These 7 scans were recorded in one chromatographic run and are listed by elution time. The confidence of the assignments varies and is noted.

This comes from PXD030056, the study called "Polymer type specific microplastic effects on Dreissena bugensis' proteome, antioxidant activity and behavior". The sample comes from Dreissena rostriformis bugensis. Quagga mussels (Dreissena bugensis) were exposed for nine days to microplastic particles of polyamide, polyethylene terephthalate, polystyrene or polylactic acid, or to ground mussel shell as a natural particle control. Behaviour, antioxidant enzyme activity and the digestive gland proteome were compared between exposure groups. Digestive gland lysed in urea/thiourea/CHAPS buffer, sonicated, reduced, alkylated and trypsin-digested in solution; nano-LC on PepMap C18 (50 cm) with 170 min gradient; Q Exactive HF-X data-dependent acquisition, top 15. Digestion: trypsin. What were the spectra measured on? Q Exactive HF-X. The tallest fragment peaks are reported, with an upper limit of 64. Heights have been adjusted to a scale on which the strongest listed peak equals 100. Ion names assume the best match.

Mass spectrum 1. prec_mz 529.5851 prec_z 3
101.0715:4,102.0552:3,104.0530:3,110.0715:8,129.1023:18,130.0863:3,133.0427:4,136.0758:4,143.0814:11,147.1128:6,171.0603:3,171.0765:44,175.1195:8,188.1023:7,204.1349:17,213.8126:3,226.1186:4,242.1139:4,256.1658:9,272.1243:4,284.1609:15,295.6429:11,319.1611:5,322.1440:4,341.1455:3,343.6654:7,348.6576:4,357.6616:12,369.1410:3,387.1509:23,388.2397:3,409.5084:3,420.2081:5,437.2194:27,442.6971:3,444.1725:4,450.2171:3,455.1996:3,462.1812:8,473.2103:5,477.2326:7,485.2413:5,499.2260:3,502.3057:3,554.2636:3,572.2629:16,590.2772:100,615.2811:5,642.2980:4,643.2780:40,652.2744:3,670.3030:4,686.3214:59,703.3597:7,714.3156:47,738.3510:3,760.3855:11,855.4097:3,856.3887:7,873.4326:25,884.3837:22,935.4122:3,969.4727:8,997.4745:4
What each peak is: [(147.11, "y1"), (204.13, "y2"), (319.16, "y3"), (420.21, "y4"), (477.23, "y5"), (590.28, "y6"), (295.64, "y6++"), (703.36, "y7"), (760.39, "y8"), (873.43, "y9"), (437.22, "y9++"), (473.21, "b5"), (643.28, "b7"), (322.14, "b7++"), (714.32, "b8"), (357.66, "b8++"), (884.38, "b10"), (442.70, "b10++"), (997.47, "b11"), (129.10, "y1-H2O"), (130.09, "y1-NH3"), (572.26, "y6-H2O"), (455.20, "b5-H2O"), (348.66, "b8-H2O++"), (615.28, "a7"), (686.32, "a8"), (856.39, "a10"), (969.47, "a11"), (143.08, "internal P(ox)G-CO"), (171.08, "internal P(ox)G"), (242.11, "internal P(ox)GA"), (272.12, "internal P(ox)GT"), (284.16, "internal P(ox)GL"), (387.15, "internal P(ox)GTD"), (444.17, "internal P(ox)GTDG")]
Putative peptide: GRDGSP(ox)GAP(ox)GLP(ox)GTDGK 75%

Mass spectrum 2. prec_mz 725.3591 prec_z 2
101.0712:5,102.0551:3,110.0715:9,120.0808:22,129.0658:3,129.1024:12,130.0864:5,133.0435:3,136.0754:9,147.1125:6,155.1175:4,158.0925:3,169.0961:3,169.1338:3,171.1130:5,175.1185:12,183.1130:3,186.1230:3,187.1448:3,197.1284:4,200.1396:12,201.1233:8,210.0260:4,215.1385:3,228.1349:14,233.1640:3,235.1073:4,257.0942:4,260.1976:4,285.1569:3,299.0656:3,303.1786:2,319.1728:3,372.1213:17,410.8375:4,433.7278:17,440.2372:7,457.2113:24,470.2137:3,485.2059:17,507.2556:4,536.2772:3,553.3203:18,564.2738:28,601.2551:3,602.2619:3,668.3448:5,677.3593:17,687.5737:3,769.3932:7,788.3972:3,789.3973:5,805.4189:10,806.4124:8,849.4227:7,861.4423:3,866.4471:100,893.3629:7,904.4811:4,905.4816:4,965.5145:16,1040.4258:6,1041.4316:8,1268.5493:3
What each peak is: [(175.12, "y1"), (303.18, "y2"), (440.24, "y3"), (553.32, "y4"), (668.34, "y5"), (769.39, "y6"), (866.45, "y7"), (433.73, "y7++"), (965.51, "y8"), (257.09, "b2"), (372.12, "b3"), (485.21, "b4"), (158.09, "y1-NH3"), (849.42, "y7-NH3"), (457.21, "a4"), (169.13, "internal VP-CO"), (197.13, "internal VP"), (564.27, "internal PTDIH"), (101.07, "Imm-Q"), (110.07, "Imm-H")]
Putative peptide: C(pyrocam)LDIVPTDIHQR 75%

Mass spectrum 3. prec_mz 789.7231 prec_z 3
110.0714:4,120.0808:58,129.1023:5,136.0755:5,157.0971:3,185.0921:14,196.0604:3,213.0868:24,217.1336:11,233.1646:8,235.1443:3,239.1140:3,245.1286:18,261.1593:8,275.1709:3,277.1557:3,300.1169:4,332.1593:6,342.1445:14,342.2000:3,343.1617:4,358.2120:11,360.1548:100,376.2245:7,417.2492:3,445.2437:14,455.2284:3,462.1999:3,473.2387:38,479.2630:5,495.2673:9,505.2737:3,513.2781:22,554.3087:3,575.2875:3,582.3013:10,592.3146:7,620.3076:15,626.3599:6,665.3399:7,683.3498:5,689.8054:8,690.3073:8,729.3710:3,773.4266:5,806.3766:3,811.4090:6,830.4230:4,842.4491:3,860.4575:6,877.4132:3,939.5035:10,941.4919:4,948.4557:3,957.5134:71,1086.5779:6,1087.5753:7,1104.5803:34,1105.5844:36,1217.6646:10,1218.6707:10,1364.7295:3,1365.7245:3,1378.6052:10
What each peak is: [(806.38, "y6"), (877.41, "y7"), (948.46, "y8"), (1378.61, "y12"), (689.81, "y12++"), (157.10, "b2"), (129.10, "a2"), (110.07, "Imm-H"), (136.08, "Imm-Y"), (690.31, "y12++ M+1")]
Putative peptide: GVVQDLIYVPSDMAAYEHTTR with an M+2 precursor 50%

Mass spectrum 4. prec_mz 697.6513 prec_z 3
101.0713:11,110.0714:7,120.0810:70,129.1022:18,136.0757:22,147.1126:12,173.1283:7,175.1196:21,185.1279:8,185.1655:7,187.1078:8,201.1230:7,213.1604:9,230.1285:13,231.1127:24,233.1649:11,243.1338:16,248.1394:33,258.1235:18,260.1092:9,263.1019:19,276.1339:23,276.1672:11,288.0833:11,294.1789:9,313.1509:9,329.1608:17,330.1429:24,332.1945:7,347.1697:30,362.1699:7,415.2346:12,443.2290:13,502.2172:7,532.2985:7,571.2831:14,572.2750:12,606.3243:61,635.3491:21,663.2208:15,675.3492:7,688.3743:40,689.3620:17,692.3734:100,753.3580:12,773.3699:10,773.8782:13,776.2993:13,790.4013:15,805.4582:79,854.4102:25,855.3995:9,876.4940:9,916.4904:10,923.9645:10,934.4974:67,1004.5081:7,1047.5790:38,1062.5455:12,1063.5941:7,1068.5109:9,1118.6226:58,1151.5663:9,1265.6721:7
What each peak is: [(147.11, "y1"), (294.18, "y2"), (606.32, "y5"), (753.36, "y6"), (854.41, "y7"), (1068.51, "y9"), (663.22, "b6"), (776.30, "b7"), (129.10, "y1-H2O"), (689.36, "y6-CH4SO"), (1004.51, "y9-CH4SO"), (1151.57, "y10-CH4SO"), (101.07, "a2"), (120.08, "Imm-F")]
Putative peptide: GADC(cam)C(cam)VLVFDVTM(ox)PNTFK with an M+1 precursor 90%
PTMs: carbamidomethylation on C4, carbamidomethylation on C5 and oxidation on M13 | Formula: C90H140N22O29S3 | Calculated mass: 2088.9319 Da | Backbone bonds with an ion: 8 of 17 | From protein: Ras-related protein Rab-7a (DPMN_118695, A0A9D4GKL0)

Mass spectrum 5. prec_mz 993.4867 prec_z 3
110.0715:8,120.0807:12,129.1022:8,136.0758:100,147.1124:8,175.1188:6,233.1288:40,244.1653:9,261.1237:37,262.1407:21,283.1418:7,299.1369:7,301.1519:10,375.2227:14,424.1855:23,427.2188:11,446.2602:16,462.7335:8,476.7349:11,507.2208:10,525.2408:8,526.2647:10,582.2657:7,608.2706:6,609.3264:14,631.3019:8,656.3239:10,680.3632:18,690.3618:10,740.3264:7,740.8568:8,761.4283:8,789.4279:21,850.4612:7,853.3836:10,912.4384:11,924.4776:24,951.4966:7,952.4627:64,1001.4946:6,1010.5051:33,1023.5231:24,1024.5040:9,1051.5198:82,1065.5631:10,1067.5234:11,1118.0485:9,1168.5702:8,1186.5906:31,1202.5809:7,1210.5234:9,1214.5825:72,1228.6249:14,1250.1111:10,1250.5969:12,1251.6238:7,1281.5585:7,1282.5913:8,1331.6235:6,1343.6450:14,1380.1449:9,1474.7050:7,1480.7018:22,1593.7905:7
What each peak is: [(147.11, "y1"), (244.17, "y2"), (1251.62, "y11"), (690.36, "y12++"), (1001.49, "y18++"), (1202.58, "y22++"), (1282.59, "y23++"), (301.15, "b3"), (129.10, "y1-H2O"), (283.14, "b3-H2O"), (120.08, "Imm-F"), (136.08, "Imm-Y")]
Putative peptide: VSNIC(cam)LGTMTFGTTDKGPMALFYNNPK with an M+1 precursor 75%

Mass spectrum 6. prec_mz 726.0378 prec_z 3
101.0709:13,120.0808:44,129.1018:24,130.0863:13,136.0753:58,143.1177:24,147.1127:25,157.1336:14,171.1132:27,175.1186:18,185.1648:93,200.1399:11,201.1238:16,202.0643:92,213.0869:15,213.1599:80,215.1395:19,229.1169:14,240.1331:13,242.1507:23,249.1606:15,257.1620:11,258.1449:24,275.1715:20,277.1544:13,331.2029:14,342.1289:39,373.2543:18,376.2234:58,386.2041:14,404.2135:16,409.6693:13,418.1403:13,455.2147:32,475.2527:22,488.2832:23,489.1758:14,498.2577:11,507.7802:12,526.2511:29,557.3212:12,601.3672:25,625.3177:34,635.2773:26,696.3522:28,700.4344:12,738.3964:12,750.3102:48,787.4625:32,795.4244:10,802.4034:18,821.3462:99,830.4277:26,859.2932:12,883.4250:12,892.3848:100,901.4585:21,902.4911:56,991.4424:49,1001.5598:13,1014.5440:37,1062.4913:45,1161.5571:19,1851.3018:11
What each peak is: [(147.11, "y1"), (275.17, "y2"), (404.21, "y3"), (475.25, "y4"), (635.28, "y5"), (750.31, "y6"), (821.35, "y7"), (892.38, "y8"), (991.44, "y9"), (1062.49, "y10"), (1161.56, "y11"), (213.16, "b2"), (376.22, "b3"), (830.43, "b7"), (1014.54, "b9"), (129.10, "y1-H2O"), (130.09, "y1-NH3"), (257.16, "y2-H2O"), (258.14, "y2-NH3"), (386.20, "y3-H2O"), (185.16, "a2"), (143.12, "internal AV-CO"), (171.11, "internal AV"), (213.09, "internal PD"), (242.15, "internal AVA"), (249.16, "internal LY-CO"), (277.15, "internal LY"), (342.13, "internal PDE"), (418.14, "internal AADC(cam)"), (455.21, "internal LPDE"), (489.18, "internal C(cam)AEQ"), (526.25, "internal PDELA"), (625.32, "internal PDELAV"), (101.07, "Imm-Q"), (136.08, "Imm-Y")]
Putative peptide: VLYLPDELAVAVAADC(cam)AEQK with an M+1 precursor 99%
PTMs: carbamidomethylation on C16 | Formula: C96H155N23O32S | Calculated mass: 2174.0929 Da | Backbone bonds with an ion: 14 of 19

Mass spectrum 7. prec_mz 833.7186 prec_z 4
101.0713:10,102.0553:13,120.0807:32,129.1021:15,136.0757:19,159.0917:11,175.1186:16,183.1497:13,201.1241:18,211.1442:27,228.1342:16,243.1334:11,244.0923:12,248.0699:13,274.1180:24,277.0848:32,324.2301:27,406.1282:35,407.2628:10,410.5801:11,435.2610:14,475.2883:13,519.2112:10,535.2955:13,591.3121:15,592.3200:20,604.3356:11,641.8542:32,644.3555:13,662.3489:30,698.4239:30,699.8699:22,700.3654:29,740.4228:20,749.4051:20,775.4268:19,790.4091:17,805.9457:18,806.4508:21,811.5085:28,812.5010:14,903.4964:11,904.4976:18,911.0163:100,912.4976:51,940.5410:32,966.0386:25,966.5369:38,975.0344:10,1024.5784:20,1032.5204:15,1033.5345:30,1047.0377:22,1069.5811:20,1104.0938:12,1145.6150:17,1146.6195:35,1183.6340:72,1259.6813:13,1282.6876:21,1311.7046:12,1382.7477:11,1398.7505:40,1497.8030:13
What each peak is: [(175.12, "y1"), (591.31, "y5"), (662.35, "y6"), (775.43, "y7"), (912.50, "y8"), (1311.70, "y12"), (1398.75, "y13"), (699.87, "y13++"), (1497.80, "y14"), (749.41, "y14++"), (805.95, "y15++"), (911.02, "y17++"), (975.03, "y18++"), (1024.58, "y19++"), (698.42, "b7"), (811.51, "b8"), (940.54, "b9"), (1069.58, "b10"), (535.30, "b10++"), (1183.63, "b11"), (592.32, "b11++"), (1282.69, "b12"), (641.85, "b12++"), (966.04, "y18-H2O++"), (966.54, "y18-NH3++"), (120.08, "b3-H2O++"), (183.15, "internal PL-CO"), (201.12, "internal TV"), (211.14, "internal PL"), (228.13, "internal NI"), (243.13, "internal LE"), (244.09, "internal EN"), (324.23, "internal PLL"), (101.07, "Imm-Q"), (102.06, "Imm-E"), (700.37, "y13++ M+1"), (806.45, "y15++ M+1")]
Putative peptide: KGAITNILEENVVQPLLVSQSAIHLASETVR with an M+2 precursor 98%
PTMs: none | Formula: C146H249N41O47 | Calculated mass: 3328.8355 Da | Backbone bonds with an ion: 17 of 30 | From protein: T-complex protein 1 subunit delta (DPMN_101754, A0A9D4LKH8)